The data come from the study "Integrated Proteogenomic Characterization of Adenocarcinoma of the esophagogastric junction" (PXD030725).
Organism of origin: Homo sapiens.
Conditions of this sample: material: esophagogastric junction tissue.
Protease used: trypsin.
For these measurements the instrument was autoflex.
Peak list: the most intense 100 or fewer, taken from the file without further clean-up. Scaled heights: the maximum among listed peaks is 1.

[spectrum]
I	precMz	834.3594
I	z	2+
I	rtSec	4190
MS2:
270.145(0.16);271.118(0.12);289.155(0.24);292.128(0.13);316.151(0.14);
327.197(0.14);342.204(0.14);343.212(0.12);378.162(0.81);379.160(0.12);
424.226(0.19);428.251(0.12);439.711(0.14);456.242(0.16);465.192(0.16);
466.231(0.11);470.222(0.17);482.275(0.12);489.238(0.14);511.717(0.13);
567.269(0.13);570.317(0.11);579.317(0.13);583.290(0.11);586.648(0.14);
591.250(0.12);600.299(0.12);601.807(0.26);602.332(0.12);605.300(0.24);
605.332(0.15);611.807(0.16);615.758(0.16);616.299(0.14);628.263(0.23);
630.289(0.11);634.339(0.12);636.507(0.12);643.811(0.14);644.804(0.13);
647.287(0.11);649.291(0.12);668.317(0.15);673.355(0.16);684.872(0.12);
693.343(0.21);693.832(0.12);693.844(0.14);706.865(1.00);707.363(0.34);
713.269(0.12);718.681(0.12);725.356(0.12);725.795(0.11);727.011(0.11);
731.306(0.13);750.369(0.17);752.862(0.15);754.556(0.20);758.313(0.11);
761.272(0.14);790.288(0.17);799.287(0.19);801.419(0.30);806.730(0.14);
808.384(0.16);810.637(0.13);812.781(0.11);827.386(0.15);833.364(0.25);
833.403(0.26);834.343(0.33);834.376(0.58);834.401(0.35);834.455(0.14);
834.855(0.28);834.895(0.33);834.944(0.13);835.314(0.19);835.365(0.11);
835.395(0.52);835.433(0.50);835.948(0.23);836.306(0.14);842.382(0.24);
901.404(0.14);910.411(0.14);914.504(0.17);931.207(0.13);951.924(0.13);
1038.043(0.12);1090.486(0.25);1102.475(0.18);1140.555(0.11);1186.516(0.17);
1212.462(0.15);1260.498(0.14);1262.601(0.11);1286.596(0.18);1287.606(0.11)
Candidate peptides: {"DILNPDSSMETSPDF": "85%"}
PTMs: none | Formula: C70H106N16O29S | Monoisotopic mass: 1666.7032 Da | Precursor mass error: +0.6 ppm | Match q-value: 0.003 | Taxon: Homo sapiens | Precursor neutral mass: 1666.704 Da | Specificity: one end was not made by the enzyme | Residues the ladder does not order: D1-L3, P5-D6, M9-E10, P13-F15
Annotation:
ion	m/z
b3	342.204
y3	378.162
b4	456.242
y4	465.192
b6	668.317
b8	842.382
b10	1102.475
y11	1212.462